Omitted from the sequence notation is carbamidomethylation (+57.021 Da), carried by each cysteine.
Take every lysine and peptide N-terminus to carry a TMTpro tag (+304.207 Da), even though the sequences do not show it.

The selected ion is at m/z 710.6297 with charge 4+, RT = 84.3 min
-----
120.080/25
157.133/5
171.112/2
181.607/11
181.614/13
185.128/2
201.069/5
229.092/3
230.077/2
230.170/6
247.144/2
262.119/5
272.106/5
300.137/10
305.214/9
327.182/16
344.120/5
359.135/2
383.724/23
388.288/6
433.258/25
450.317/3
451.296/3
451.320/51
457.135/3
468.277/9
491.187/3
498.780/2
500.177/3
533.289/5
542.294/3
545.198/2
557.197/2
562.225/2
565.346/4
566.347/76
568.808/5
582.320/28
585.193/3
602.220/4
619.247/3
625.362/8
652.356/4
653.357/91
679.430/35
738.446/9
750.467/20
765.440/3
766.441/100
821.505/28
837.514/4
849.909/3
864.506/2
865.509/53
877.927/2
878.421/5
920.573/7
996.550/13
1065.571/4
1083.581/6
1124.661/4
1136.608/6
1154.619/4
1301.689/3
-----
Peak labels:
451.320  y1
566.347  y2
679.430  y3
750.467  y4
821.505  y5
920.573  y6
1124.661  y8
468.277  b1
582.320  b2
653.357  b3
766.441  b4
865.509  b5
996.550  b6
1083.581  b7
1154.619  b8
1301.689  b9
1065.571  b7-H2O
1136.608  b8-H2O
625.362  a3
738.446  a4
837.514  a5
157.133  internal-AL-CO
171.112  internal-VA
185.128  internal-AL
229.092  internal-NN
230.077  internal-ND
247.144  internal-FV
262.119  internal-FN
344.120  internal-NND
491.187  internal-FNND
120.080  immonium F
305.214  tag ion
Putative peptide: YNALVMSAFNNDAGFVAALDK
Posterior probability: 0.99
Theoretical neutral mass: 2838.4871 Da
Mass error: +0.9 ppm
Matched intensity: 77%
Cleavages seen: 16 of 20
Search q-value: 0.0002
Protein: Cullin-1 (CUL1, Q13616)
Location: 377-397
Species: Homo sapiens
Stretches of unproven order: N10-A13, G14-F15

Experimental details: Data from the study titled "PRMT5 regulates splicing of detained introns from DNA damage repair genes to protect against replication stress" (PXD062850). Sampled organism(s): Homo sapiens. Urea lysis, reduction and alkylation, chloroform-methanol precipitation, LysC/trypsin digestion, TMT labelling, basic pH reversed-phase fractionation (96 concatenated to 24, 12 analysed), LC-MS/MS on Orbitrap Eclipse. Sample conditions: material: Merkel cell carcinoma cells. Proteins were cut into peptides with trypsin. The fragmentation method was HCD, and the measurements were made on Orbitrap Eclipse.